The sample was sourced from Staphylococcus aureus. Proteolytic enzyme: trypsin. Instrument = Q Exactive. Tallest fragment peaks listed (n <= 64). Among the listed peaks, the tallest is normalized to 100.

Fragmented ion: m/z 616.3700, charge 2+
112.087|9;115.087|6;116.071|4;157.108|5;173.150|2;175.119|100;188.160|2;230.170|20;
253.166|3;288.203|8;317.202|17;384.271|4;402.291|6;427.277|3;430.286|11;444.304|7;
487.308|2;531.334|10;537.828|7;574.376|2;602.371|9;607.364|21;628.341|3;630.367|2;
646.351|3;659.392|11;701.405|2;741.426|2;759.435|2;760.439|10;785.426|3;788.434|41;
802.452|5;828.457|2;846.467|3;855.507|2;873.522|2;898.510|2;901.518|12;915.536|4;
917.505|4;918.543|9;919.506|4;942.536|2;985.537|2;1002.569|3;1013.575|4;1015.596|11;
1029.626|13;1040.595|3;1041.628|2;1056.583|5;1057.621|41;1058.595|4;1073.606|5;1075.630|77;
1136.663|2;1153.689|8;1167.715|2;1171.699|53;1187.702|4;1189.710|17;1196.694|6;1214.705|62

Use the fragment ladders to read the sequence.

A neutral mass of 1230.725 Da follows from the precursor at m/z 616.3700 with charge 2+.

From a start of water plus a proton (19.018), the y ions read from the C-terminal end:
y1 175.119: +156.101 = R
y3 444.304: +269.185 = possibly L/I + R
y? 630.367: +186.063 = possibly W, or A + D, or E + G
y? 701.405: +71.038 = A
y? 802.452: +101.047 = T
y? 915.536: +113.084 = L/I
Interval from the last y ion to the full peptide (MH+): 316.20 = S with the terminal +229.16

b ions: N-terminus first, starting mass one proton (1.007):
b1 317.202: +316.195 = S with the terminal +229.16
b2 430.286: +113.084 = L/I
b3 531.334: +101.048 = T
b4 602.371: +71.037 = A
b5 659.392: +57.021 = G
b6 788.434: +129.042 = E
b7 901.518: +113.084 = L/I
b8 1057.621: +156.103 = R
From the last b ion up to MH+ less water: 156.10 = R

The match is the peptide [TMT6plex]-SITAGELRR. Its calculated mass is 1230.725 Da. The masses do not tell L from I, so that choice is not read from the ladders.

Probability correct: 0.99
Fragment ions: y1 175.119, b8 1057.621, b6 788.434, prec-18(2+) 607.364, intact tag 230.170, b1 317.202, a8 1029.626, b7 901.518, b5 659.392, b2 430.286, a6 760.439, b3 531.334, b4 602.371, imm. R-17 112.087, y3 444.304, a2 402.291, y1-18 157.108, y7 802.452, y8 915.536, b8-17 1040.595, y3-17 427.277, y7-17 785.426, y6 701.405, a7 873.522, y8-17 898.510, y5 630.367, a4 574.376